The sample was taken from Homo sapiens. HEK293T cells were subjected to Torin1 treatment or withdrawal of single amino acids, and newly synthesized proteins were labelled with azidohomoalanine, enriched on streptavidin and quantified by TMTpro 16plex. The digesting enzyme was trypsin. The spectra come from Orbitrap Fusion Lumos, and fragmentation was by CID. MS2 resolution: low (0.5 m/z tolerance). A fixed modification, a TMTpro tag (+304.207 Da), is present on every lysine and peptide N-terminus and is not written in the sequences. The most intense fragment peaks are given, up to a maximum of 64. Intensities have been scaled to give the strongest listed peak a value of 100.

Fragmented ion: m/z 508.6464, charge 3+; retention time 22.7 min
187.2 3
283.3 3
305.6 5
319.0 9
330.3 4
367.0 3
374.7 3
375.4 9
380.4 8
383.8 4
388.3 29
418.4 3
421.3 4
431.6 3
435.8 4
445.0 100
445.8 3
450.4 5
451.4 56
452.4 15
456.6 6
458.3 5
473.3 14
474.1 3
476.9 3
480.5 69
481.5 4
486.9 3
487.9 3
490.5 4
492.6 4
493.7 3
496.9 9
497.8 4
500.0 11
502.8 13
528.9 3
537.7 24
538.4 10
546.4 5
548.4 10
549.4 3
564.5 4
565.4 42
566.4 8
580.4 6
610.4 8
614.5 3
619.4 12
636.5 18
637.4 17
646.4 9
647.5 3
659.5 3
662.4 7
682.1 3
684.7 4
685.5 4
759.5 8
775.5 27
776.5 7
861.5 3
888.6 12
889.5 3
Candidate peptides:
1) DEILLANK (99%)
PTMs: only the fixed ones; Elemental formula: C56[13C]14H120N12[15N]4O20; Calculated monoisotopic mass: 1522.9216 Da; Mass error: -2.8 ppm; Backbone bonds with an ion: 5 of 7; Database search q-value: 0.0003; From protein: Delta-1-pyrroline-5-carboxylate synthase (ALDH18A1, P54886); Protein positions: 401-408; Protein's organism: Homo sapiens; Order not fixed by the main ion series: D1-I3
Fragment annotation: 319.0 y(3)^2, 375.4 y(4)^2, 388.3 b(4)^2, 445.0 b(5)^2, 451.4 y(1), 452.4 y(1) iso1, 480.5 b(6)^2, 502.8 parent-18^3, 537.7 b(7)^2, 548.4 y(2)-17, 565.4 y(2), 566.4 y(2) iso1, 619.4 y(3)-17, 636.5 y(3), 662.4 b(3), 775.5 b(4), 776.5 b(4) iso1, 888.6 b(5), 889.5 b(5) iso1